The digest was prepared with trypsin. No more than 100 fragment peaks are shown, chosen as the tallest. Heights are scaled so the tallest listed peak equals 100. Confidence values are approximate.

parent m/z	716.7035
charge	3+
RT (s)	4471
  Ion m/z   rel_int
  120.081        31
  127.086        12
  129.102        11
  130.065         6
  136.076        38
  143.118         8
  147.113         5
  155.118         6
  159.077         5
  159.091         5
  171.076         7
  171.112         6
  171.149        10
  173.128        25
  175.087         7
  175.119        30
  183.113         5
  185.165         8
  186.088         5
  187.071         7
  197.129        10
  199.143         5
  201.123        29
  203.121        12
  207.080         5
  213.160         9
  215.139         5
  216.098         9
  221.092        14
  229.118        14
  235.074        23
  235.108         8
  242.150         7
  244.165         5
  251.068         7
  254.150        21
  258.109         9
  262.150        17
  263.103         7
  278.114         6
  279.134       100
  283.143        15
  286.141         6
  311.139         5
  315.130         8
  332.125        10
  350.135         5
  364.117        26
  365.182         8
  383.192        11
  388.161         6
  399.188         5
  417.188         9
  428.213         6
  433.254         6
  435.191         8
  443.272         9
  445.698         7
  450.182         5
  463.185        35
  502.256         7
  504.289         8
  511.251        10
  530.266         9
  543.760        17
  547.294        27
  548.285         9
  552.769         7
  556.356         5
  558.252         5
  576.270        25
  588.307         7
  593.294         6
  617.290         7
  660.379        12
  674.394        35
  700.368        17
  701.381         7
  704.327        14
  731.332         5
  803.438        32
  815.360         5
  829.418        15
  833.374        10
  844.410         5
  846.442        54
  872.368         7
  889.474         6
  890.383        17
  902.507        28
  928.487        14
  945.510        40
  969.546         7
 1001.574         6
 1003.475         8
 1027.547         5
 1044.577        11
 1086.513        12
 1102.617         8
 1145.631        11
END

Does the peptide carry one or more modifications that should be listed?
Yes, the peptide has oxidation on M1 and carbamylation on K17.

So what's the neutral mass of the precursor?
(m/z − 1.00728) × 3 = 2147.089 Da.

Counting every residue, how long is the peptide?
19 amino acid residues.

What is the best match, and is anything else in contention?
1. M[Oxidation]SEVIQEGITVVEGINK[Carbamyl]SR (90%)

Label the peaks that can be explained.
171.076 -> b2-CH4SO, 175.119 -> y1, 207.080 -> a2, 235.074 -> b2, 262.150 -> y2, 286.141 -> internal VEG, 315.130 -> internal QEG, 364.117 -> b3, 399.188 -> b4-CH4SO, 428.213 -> internal IQEG, 433.254 -> y3, 435.191 -> a4, 463.185 -> b4, 530.266 -> y4-NH3, 547.294 -> y4, 576.270 -> b5, 660.379 -> y5, 700.368 -> y6-NH3, 704.327 -> b6, 815.360 -> b7-H2O, 829.418 -> y7-NH3, 833.374 -> b7, 846.442 -> y7, 890.383 -> b8, 928.487 -> y8-NH3, 945.510 -> y8, 1003.475 -> b9, 1027.547 -> y9-NH3, 1044.577 -> y9, 1086.513 -> b10-H2O, 1145.631 -> y10

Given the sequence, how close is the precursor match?
Calculated m/z 716.7037 implies an error of -0.3 ppm.

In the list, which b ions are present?
b2, b3, b4, b5, b6, b7, b8 and b9.